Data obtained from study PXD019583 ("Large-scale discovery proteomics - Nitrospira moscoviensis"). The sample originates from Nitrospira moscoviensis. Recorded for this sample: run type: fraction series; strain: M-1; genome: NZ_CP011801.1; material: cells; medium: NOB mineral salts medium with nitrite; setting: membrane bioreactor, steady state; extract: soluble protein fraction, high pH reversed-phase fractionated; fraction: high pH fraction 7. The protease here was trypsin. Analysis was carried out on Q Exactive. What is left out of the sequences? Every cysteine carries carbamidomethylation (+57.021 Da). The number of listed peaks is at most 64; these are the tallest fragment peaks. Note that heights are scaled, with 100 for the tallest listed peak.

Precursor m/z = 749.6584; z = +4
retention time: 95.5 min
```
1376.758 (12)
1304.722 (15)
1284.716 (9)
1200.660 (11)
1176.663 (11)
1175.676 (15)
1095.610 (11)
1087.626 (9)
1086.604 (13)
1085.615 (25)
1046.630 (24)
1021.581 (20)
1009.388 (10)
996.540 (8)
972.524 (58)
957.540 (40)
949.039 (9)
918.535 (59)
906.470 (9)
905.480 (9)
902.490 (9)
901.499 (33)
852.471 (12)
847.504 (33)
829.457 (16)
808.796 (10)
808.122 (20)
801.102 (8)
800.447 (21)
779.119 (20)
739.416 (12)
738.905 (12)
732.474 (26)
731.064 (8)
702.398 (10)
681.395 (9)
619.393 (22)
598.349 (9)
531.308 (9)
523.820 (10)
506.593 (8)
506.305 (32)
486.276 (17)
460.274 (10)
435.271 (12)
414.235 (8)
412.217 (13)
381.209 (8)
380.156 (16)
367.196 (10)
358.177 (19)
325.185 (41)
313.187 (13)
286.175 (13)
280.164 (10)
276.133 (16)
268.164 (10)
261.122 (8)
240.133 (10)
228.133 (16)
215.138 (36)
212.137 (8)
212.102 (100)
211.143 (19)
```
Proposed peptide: ANPNLSPLM[Oxidation]KPLNLTAEEKADLIAFLR (99%)
Mods: oxidation on M9 | Error: -5.6 ppm | Intensity explained: 49% | Backbone bonds with an ion: 15 of 26 | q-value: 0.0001 | Protein match: Methylamine utilization protein MauG (ccA1, A0A0K2G8U7) | Residues: 289-315 | Taxon: Nitrospira moscoviensis | Precursor neutral mass: 2994.604 Da | Order not fixed by the main ion series: A1-L5, P7-M9, P11-L12, N13-L14, T15-A16, F25-R27
Ion assignments:
m/z 268.164: internal-LTA-H2O
m/z 286.175: internal-LTA
m/z 325.185: internal-PNL
m/z 358.177: internal-PLM[Oxidation]
m/z 380.156: b4-NH3
m/z 412.217: internal-PNLS
m/z 435.271: y3
m/z 486.276: internal-PLM[Oxidation]K
m/z 506.305: y4
m/z 523.820: y9^2
m/z 619.393: y5
m/z 681.395: y18^3
m/z 732.474: y6
m/z 738.905: y13^2
m/z 800.447: y21^3
m/z 829.457: y22^3
m/z 847.504: y7
m/z 852.471: y15^2
m/z 901.499: y8-NH3
m/z 918.535: y8
m/z 949.039: y17-NH3^2
m/z 957.540: y17^2
m/z 1021.581: y18^2
m/z 1046.630: y9
m/z 1086.604: y19-NH3^2
m/z 1175.676: y10
m/z 1304.722: y11